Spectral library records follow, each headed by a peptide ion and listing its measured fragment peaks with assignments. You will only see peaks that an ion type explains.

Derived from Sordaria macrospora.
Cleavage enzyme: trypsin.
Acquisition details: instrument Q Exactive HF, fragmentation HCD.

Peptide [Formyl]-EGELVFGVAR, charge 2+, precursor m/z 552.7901
84.045|5 = Imm-E-H2O
86.097|29 = Imm-L/I
102.055|23 = Imm-E
112.088|4 = Imm-R-NH3
120.081|10 = Imm-F
130.050|5 = a1
158.045|3 = b1
175.119|17 = y1
187.071|43 = a2
215.066|14 = b2
229.129|6 = y2-NH3
246.156|11 = y2
304.165|3 = int(VFG)
316.113|11 = a3
326.099|21 = b3-H2O
344.109|86 = b3
385.219|4 = y4-NH3
402.245|39 = y4
429.198|4 = a4
457.192|30 = b4
549.315|100 = y5
648.386|58 = y6
761.469|29 = y7
P(correct): 90%

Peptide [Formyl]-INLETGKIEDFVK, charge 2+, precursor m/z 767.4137
114.092|27 = a1
120.081|28 = Imm-F
129.103|28 = y1-H2O
130.087|23 = y1-NH3
142.087|10 = b1
147.113|42 = y1
238.120|6 = b2-H2O
243.133|8 = int(LE)
246.183|19 = y2
256.130|100 = b2
341.218|35 = a3
369.213|31 = b3
393.251|10 = y3
480.247|5 = b4-H2O
498.257|6 = b4
508.275|6 = y4
599.310|6 = b5
637.316|8 = y5
750.400|11 = y6
878.503|7 = y7
935.522|10 = y8
1026.556|7 = b9
1036.573|38 = y9
1141.558|6 = b10
1165.602|21 = y10
P(correct): 85%